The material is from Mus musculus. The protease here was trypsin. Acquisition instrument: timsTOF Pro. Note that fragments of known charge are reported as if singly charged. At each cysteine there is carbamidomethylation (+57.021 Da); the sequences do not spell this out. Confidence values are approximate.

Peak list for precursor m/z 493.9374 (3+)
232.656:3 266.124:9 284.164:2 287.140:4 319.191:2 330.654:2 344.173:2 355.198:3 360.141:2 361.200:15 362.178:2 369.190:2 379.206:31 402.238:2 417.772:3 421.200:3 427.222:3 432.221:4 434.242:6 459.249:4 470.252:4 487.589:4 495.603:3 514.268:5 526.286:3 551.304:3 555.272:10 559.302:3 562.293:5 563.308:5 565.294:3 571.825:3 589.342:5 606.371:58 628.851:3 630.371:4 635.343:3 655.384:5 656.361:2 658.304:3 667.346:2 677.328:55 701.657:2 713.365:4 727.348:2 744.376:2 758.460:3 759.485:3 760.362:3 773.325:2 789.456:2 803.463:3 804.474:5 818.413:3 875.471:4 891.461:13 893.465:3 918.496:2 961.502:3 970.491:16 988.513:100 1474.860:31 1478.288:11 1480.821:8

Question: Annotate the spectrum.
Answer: 988.513 (y7), 677.328 (y5), 379.206 (b3), 970.491 (y7-H2O), 361.200 (b3-H2O), 891.461 (y6), 555.272 (int(PK[hydroxyisobutyryl]DQ)), 266.124 (b2), 434.242 (y3), 589.342 (b5), 562.293 (y4), 803.463 (b6), 551.304 (y8^2+), 330.654 (y5-NH3^2+), 402.238 (b6^2+), 667.346 (b10^2+), 362.178 (b3-NH3), 918.496 (b7)

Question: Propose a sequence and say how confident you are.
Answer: HQILPK[hydroxyisobutyryl]DQWTK
Match probability: 0.90

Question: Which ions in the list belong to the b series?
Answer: b2, b3, b5, b6, b7 and b10.

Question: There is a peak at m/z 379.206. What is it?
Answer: m/z 379.206 is identified as b3, representing the first 3 residues (HQI), charge 1+.